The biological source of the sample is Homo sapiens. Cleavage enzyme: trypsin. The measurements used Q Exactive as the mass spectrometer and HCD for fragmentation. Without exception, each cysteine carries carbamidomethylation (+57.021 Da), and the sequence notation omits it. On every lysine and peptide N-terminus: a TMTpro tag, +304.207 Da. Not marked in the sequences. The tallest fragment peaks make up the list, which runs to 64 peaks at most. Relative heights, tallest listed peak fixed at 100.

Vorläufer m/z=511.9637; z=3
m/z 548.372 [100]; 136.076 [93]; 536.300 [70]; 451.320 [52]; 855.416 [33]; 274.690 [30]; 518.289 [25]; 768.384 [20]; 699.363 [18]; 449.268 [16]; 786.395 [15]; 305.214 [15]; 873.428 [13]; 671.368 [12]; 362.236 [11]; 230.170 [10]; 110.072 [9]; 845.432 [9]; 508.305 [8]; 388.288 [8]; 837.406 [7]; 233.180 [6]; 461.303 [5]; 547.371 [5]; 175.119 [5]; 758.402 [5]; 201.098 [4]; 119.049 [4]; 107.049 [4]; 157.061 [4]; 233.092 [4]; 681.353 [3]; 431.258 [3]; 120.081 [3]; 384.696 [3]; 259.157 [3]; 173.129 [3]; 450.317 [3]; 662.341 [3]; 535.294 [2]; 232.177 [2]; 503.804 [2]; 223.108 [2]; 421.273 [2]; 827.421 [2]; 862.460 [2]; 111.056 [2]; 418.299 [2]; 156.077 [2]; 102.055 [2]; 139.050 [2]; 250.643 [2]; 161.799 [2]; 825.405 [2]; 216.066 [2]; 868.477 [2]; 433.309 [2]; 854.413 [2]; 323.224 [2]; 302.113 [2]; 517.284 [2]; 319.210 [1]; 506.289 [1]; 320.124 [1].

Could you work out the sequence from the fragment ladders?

The 3+ precursor ion, m/z 511.9637, has neutral mass 1532.869 Da.

b series, read from the N-terminus, starting from a proton (1.007):
b1 362.236: +361.229 = G with the terminal +304.21
b2 449.268: +87.032 = S
b3 536.300: +87.032 = S
b4 699.363: +163.063 = Y
b5 786.395: +87.032 = S
b6 873.428: +87.033 = S
Between the last b ion and the whole peptide (MH+ - H2O): 642.44 = a gap of unknown composition

From these steps alone: GSSYSS[642.44 Da].

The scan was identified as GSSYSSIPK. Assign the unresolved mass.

642.44 Da is IPK[+304.2071], whose residues add up to 642.439.
Peptide mass: 1532.870 Da (calculated).

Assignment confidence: very high
Peak assignments: y1 451.320 | y2 548.372 | y2++ 274.690 | b1 362.236 | b2 449.268 | b3 536.300 | b4 699.363 | b5 786.395 | b6 873.428 | y1-H2O 433.309 | b2-H2O 431.258 | b3-H2O 518.289 | b4-H2O 681.353 | b5-H2O 768.384 | b6-H2O 855.416 | a2 421.273 | a3 508.305 | a4 671.368 | a5 758.402 | a6 845.432 | parent-NH3+++ 506.289 | imm. Y 136.076 | tag ion 305.214